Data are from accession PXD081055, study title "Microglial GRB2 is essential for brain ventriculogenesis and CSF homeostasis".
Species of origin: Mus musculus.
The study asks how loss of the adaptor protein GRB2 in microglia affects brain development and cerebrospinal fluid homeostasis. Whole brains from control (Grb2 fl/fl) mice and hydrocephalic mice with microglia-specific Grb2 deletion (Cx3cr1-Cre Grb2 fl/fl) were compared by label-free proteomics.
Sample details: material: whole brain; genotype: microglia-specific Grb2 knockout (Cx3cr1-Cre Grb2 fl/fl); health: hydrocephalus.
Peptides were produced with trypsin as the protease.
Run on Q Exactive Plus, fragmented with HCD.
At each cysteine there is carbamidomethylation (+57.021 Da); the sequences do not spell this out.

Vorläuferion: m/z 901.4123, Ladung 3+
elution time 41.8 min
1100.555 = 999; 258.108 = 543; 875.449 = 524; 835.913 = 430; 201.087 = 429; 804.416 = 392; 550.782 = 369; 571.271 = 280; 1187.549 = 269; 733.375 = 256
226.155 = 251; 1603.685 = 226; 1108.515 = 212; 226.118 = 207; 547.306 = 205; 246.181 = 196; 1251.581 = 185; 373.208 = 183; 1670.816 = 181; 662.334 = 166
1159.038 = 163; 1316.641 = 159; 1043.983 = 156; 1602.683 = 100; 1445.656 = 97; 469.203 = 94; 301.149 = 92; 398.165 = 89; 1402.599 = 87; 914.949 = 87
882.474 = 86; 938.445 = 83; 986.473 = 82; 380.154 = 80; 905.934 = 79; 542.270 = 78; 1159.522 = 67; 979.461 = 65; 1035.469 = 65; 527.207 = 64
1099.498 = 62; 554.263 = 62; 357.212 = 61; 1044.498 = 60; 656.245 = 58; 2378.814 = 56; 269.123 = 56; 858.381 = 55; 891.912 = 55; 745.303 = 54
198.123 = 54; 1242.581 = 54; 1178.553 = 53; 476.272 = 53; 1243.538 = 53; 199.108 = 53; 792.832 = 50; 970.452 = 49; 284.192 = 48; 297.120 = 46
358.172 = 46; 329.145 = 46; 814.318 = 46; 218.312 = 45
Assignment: AEGAGTEEEGTPKESEPQAAADATEVK (confidence 99%)
PTMs: none
Chemical formula: C110H176N30O49
Precursor error: -1.9 ppm
Source protein: Brain acid soluble protein 1 (Basp1, Q91XV3)
Residues: 26-52
Precursor neutral mass: 2701.215 Da
Order not fixed by the main ion series: A1-E2, G10-T11, P12-K13, S15-E16, P17-Q18, T24-E25, V26-K27
Peak assignments: [(1100.56, "y11"), (258.11, "b3"), (875.45, "y9"), (835.91, "y16^2"), (201.09, "b2"), (804.42, "y8"), (550.78, "y11^2"), (571.27, "internal PKESE"), (1187.55, "y23^2"), (733.38, "y7"), (226.16, "internal PK"), (1108.52, "y21^2"), (226.12, "internal PQ"), (547.31, "y5"), (246.18, "y2"), (1251.58, "y25^2"), (1670.82, "y16"), (662.33, "y6"), (1159.04, "y22^2"), (1316.64, "y13"), (1043.98, "y20^2"), (1602.68, "b16"), (1445.66, "y14"), (469.20, "b6-H2O"), (301.15, "a4"), (914.95, "y18^2"), (986.47, "y10-NH3"), (905.93, "y18-H2O^2"), (542.27, "y11-NH3^2"), (979.46, "y19^2"), (1035.47, "y20-NH3^2"), (1099.50, "y21-H2O^2"), (357.21, "y3-H2O"), (745.30, "b8"), (198.12, "internal PQ-CO"), (1242.58, "y25-H2O^2"), (1178.55, "y23-H2O^2"), (476.27, "y4"), (199.11, "internal TP"), (792.83, "b16-H2O^2"), (970.45, "y19-H2O^2"), (329.15, "b4")]